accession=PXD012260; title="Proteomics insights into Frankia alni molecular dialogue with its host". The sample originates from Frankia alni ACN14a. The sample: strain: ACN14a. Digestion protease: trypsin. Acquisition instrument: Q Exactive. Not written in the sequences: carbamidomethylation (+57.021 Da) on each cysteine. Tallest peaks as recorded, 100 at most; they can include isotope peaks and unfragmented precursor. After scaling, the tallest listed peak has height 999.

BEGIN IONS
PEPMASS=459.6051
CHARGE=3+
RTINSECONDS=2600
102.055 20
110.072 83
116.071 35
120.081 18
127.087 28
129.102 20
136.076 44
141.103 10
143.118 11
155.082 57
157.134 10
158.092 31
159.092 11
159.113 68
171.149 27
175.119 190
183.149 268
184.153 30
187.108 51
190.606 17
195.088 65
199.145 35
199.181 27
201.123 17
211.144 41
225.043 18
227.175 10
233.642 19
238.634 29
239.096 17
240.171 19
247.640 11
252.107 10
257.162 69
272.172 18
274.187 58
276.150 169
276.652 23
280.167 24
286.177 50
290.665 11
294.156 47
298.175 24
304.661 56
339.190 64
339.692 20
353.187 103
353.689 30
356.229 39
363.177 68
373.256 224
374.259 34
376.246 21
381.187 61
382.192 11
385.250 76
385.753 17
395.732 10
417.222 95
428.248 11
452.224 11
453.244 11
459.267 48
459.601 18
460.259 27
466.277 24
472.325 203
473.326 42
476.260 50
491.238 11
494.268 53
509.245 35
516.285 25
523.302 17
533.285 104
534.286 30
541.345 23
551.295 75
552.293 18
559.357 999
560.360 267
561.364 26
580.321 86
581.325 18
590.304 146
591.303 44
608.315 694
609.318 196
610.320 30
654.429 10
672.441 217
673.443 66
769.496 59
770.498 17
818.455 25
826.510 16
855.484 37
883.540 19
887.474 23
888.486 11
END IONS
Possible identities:
#1 HGVSLGGPISVVVR (99%)
Molecular formula: C61H105N19O17
Error: -0.1 ppm
Share of listed intensity explained: 88%
Bond coverage: 12 of 13
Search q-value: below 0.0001
From protein: Chorismate synthase (aroC, Q0RF70)
Location: 65-78
Taxon: Frankia alni
Measured neutral mass: 1375.793 Da
Order not fixed by the main ion series: H1-G2
Fragment ions:
175.12: y1
274.19: y2
373.26: y3
472.33: y4
559.36: y5
672.44: y6
769.50: y7
385.25: y7++
826.51: y8
883.54: y9
195.09: b2
294.16: b3
381.19: b4
494.27: b5
247.64: b5++
551.30: b6
276.15: b6++
608.32: b7
304.66: b7++
353.19: b8++
818.46: b9
453.24: b10++
158.09: y1-NH3
257.16: y2-NH3
356.23: y3-NH3
541.35: y5-H2O
654.43: y6-H2O
376.25: y7-H2O++
363.18: b4-H2O
476.26: b5-H2O
238.63: b5-H2O++
533.29: b6-H2O
590.30: b7-H2O
887.47: b10-H2O
466.28: a5
523.30: a6
580.32: a7
127.09: int. GP-CO
155.08: int. GP
159.11: int. VS-CO
171.15: int. VV-CO
183.15: int. PI-CO
187.11: int. VS
199.15: int. VV
201.12: int. SL
211.14: int. PI
280.17: int. PIS-H2O
286.18: int. SVV
298.18: int. PIS
110.07: imm(H)
184.15: int. PI-CO isotope
276.65: b6++ isotope
353.69: b8++ isotope
374.26: y3 isotope
382.19: b4 isotope
385.75: y7++ isotope
473.33: y4 isotope
534.29: b6-H2O isotope
552.29: b6 isotope
560.36: y5 isotope
561.36: y5 2nd isotope
581.33: a7 isotope
591.30: b7-H2O isotope
609.32: b7 isotope
610.32: b7 2nd isotope
673.44: y6 isotope
770.50: y7 isotope